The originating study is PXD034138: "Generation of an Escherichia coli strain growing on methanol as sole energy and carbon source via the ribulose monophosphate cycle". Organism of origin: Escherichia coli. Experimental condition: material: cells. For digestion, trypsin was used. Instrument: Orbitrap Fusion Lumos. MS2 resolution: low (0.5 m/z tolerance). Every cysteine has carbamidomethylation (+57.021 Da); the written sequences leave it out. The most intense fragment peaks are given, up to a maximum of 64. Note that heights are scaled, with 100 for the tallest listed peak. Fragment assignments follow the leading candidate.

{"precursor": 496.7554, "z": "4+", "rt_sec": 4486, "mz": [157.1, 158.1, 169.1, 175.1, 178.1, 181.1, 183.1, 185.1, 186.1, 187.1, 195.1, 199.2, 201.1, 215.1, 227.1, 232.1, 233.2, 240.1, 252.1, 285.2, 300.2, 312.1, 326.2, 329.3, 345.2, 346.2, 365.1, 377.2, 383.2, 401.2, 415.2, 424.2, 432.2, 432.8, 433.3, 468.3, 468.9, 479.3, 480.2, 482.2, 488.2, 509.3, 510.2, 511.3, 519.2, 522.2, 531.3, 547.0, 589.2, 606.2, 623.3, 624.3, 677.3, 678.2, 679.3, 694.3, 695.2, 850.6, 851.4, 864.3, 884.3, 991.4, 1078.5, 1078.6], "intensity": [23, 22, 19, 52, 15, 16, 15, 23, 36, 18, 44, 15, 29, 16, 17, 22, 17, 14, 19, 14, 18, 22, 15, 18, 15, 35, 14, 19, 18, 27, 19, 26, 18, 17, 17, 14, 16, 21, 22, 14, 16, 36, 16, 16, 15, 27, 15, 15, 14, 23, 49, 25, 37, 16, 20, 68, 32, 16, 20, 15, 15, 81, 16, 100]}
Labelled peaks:
ion	m/z
y1-H2O	157.1
y1	175.1
b2	195.1
y2-NH3	215.1
y2	232.1
b3	252.1
y5^2	312.1
y3	346.2
b9^2	432.8
b10^2	482.2
y4	509.3
y4 M+1	510.2
y9^2	511.3
y5-NH3	606.2
y5	623.3
y5 M+1	624.3
y6-NH3	677.3
y6-NH3 M+1	678.2
b7	679.3
y6	694.3
y6 M+1	695.2
b9	864.3
b11	1078.6
Matches:
1. GHGKDALGQVDIVANYNGR 99%
Modifications: none
Elemental formula: C84H134N28O28
Matched intensity: 47%
Cleavages seen: 12 of 18
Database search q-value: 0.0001
Source protein: 2-isopropylmalate synthase (leuA, Q8X9Z8)
Protein positions: 455-473
Protein's organism: Escherichia coli
Precursor neutral mass: 1982.992 Da
Order not shown by the fragments: G1-H2, K4-L7, G8-Q9, I12-V13